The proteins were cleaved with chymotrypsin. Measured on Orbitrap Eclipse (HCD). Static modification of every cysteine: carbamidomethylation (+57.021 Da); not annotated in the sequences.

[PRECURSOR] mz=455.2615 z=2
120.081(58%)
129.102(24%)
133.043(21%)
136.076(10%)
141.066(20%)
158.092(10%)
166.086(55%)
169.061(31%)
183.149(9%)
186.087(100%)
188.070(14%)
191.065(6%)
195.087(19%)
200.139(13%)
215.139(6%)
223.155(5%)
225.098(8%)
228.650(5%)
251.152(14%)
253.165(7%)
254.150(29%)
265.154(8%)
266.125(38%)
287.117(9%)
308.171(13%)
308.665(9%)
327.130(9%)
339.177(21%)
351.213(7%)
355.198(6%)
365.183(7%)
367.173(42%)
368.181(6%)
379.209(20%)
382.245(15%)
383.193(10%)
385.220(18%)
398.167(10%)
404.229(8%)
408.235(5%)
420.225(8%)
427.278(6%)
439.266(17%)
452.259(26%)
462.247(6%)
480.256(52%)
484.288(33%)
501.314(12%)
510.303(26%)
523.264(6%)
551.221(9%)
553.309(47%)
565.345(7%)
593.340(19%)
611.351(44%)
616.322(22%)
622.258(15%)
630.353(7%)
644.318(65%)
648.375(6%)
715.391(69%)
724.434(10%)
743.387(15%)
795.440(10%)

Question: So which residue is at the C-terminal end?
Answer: Leucine or isoleucine, L/I.

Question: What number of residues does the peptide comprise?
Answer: 9 residues.

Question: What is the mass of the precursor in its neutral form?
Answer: 908.508 Da, obtained as 2 × (m/z − 1.00728).

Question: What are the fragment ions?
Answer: 158.092 a2; 169.061 b2-NH3; 186.087 b2; 266.125 internal AGH; 308.171 internal GHL; 367.173 internal TAGH; 379.209 internal AGHL; 382.245 y3; 383.193 b4-NH3; 439.266 y4; 510.303 y5; 593.340 y6-H2O; 611.351 y6; 724.434 y7

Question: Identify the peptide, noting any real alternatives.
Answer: ANITAGHLL (probable)

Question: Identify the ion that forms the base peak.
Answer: mz=186.087; ion=b2; description=the first 2 residues (AN), charge 1+

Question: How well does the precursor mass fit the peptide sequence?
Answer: That is an error of +0.5 ppm, since the calculated m/z is 455.2613.

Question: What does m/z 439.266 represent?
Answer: The identity of the m/z 439.266 peak is y4: the last 4 residues (GHLL), charge 1+.